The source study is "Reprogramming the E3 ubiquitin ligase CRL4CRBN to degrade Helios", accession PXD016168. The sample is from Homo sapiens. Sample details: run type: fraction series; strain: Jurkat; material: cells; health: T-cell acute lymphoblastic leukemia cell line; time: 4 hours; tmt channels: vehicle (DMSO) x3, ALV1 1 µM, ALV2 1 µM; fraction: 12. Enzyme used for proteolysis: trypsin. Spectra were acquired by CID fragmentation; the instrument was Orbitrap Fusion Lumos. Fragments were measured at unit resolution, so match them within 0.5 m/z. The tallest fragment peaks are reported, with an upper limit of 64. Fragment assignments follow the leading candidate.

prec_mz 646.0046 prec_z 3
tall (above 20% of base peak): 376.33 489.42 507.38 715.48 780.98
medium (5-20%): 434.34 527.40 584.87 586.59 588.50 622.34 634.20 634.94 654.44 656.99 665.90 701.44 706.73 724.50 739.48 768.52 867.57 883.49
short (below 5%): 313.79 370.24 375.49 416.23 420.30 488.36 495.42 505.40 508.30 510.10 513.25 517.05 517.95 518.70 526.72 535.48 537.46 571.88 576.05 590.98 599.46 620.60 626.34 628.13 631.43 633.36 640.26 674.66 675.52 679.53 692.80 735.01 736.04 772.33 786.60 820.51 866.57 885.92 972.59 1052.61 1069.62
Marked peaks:
376.33  y1
507.38  y2
654.44  y3
768.52  y4
883.49  y5
1069.62  y6
535.48  y6++
495.42  b2
626.34  b3
313.79  b3++
739.48  b4
370.24  b4++
867.57  b5
434.34  b5++
527.40  b6++
584.87  b7++
715.48  b9++
780.98  b10++
489.42  y2-H2O
508.30  y2 isotope
Match: (tmt)-QHMLQWDNFMK(tmt) (99%)
Modified residues: a TMT 6/10/11-plex tag on the N-terminus and a TMT 6/10/11-plex tag on K11; Formula: C82[13C]8H136N20[15N]2O21S2; Calculated monoisotopic mass: 1934.9901 Da; Share of listed intensity explained: 66%; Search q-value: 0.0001